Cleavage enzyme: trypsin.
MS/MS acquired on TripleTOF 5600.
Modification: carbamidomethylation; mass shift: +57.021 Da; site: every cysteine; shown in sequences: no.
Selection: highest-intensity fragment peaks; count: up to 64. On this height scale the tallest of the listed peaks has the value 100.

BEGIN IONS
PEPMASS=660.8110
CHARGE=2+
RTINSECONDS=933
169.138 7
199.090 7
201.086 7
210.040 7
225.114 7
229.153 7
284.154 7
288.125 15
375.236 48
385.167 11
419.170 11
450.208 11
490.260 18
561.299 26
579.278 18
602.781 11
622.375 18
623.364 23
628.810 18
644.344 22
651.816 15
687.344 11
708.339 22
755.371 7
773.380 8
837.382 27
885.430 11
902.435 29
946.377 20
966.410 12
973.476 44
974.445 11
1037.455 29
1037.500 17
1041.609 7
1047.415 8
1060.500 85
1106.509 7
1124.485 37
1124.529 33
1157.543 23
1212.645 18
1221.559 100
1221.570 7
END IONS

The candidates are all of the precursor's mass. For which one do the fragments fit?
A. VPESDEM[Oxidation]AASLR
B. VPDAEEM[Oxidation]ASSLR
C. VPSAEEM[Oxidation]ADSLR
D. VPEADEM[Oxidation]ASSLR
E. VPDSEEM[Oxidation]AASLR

VPSAEEM[Oxidation]ADSLR, option C. Matching the b and y ions to the spectrum gives 4 for A, 4 for B, 10 for C, 4 for D and 4 for E.

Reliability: very strong
Assignments: [(375.236, "y(3)"), (490.260, "y(4)"), (561.299, "y(5)"), (628.810, "p-CH4SO(2+)"), (651.816, "p-H2O(2+)"), (708.339, "y(6)"), (773.380, "y(7)-CH4SO"), (837.382, "y(7)"), (946.377, "b(9)"), (966.410, "y(8)"), (1037.455, "y(9)"), (1124.485, "y(10)"), (1157.543, "y(11)-CH4SO"), (1221.559, "y(11)")]